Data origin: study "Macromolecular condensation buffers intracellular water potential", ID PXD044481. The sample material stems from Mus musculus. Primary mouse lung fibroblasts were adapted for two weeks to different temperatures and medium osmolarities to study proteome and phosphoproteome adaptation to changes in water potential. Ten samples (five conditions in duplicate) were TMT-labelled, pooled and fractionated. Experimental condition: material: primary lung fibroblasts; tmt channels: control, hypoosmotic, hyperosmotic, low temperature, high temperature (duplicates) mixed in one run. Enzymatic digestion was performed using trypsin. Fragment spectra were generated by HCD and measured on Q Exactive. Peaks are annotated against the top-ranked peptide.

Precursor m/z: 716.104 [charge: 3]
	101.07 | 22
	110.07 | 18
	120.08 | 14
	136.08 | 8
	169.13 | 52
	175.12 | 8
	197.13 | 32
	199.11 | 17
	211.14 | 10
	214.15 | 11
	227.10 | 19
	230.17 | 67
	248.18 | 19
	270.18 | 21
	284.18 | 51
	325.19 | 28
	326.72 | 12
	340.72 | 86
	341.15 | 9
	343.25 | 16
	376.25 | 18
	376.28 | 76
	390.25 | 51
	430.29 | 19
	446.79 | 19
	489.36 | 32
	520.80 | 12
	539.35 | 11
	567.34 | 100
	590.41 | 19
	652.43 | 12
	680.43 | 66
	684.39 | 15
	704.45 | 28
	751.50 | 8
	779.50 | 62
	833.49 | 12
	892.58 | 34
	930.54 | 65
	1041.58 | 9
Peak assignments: y1 376.28 | y2 489.36 | y3 590.41 | y4 704.45 | y5 833.49 | y6 930.54 | b1 343.25 | b2 430.29 | b3 567.34 | b3 2+ 284.18 | b4 680.43 | b4 2+ 340.72 | b5 779.50 | b5 2+ 390.25 | b6 892.58 | b6 2+ 446.79 | y7-NH3 1041.58 | y7-H2O 2+ 520.80 | a3 539.35 | a4 652.43 | a5 751.50 | internal-PV-CO 169.13 | internal-PV 197.13 | internal-PE-CO 199.11 | internal-LP 211.14 | internal-PE 227.10 | internal-PVQ 325.19 | internal-PEN 341.15 | imm(Q) 101.07 | imm(H) 110.07 | intact tag 230.17
Sequence: (tmt)-ISHLVLPVQPENTLK(tmt) [0.99]
Modifications: a TMT 6/10/11-plex tag on the N-terminus and a TMT 6/10/11-plex tag on K15
Intensity explained: 89%
Bonds covered: 12 of 14
Protein: Torsin-1A-interacting protein 1 (Tor1aip1, Q921T2)
Protein positions: 576-590
Measured neutral mass: 2145.290 Da
Order not fixed by the main ion series: P7-Q9